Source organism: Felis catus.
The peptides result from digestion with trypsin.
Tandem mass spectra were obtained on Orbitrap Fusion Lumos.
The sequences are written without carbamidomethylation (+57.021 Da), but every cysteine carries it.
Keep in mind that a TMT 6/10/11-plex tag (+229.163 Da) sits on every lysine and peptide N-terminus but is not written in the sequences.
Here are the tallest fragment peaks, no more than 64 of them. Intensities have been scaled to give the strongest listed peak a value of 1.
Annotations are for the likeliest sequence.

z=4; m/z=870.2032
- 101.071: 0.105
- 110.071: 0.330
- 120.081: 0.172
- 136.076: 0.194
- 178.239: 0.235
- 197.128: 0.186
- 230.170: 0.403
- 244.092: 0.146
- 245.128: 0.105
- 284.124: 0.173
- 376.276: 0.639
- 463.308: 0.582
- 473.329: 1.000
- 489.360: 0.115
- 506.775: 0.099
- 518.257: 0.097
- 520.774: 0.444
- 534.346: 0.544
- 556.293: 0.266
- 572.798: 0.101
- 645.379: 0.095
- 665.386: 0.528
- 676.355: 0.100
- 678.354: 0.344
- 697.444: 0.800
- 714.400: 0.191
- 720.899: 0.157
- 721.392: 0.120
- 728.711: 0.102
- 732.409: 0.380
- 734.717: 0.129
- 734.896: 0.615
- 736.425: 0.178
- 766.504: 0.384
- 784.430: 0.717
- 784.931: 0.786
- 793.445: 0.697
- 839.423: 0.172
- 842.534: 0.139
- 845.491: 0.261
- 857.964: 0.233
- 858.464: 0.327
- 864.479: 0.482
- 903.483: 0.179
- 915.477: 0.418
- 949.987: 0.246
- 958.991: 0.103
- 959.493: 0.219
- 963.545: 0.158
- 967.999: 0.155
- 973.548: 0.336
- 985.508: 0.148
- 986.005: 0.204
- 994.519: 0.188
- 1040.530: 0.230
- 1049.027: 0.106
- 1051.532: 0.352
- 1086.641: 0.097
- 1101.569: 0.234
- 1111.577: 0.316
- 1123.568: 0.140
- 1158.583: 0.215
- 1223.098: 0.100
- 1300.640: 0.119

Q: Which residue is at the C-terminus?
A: Lysine, symbol K.

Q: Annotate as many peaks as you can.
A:
| m/z | ion |
|---|---|
| 376.276 | y(1) +K |
| 463.308 | y(2) +S |
| 534.346 | y(3) +A |
| 665.386 | y(4) +M |
| 736.425 | y(5) +A |
| 793.445 | y(6) +G |
| 864.479 | y(7) +A |
| 963.545 | y(8) +V |
| 676.355 | b(4) |
| 903.483 | b(7) +LGG |
| 520.774 | b(8)++ +H |
| 1111.577 | b(9) +A |
| 556.293 | b(9)++ |
| 678.354 | b(11)++ +PF |
| 734.896 | b(12)++ +I |
| 784.430 | b(13)++ +V |
| 857.964 | b(14)++ +F |
| 915.477 | b(15)++ +D |
| 958.991 | b(16)++ +S |
| 994.519 | b(17)++ +A |
| 1051.532 | b(18)++ +N |
| 1158.583 | b(20)++ +VD |
| 949.987 | b(16)-H2O++ |
| 985.508 | b(17)-H2O++ |
| 244.092 | internal-DQ |
| 245.128 | internal-PF |
| 101.071 | imm Q |
| 110.071 | imm H |
| 120.081 | imm F |
| 230.170 | cleaved tag |
| 784.931 | b(13)++ 13C |
| 858.464 | b(14)++ 13C |
| 959.493 | b(16)++ 13C |
| 986.005 | b(17)-H2O++ 13C |

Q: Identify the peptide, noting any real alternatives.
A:
* VSMELGGHAPFIVFDSANVDQAVAGAMASK (confidence 0.99)

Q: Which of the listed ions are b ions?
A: b4, b7, b8, b9, b11, b12, b13, b14, b15, b16, b17, b18 and b20.

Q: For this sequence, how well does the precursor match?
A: The mass error is 0.0 ppm, as the calculated m/z is 870.2032.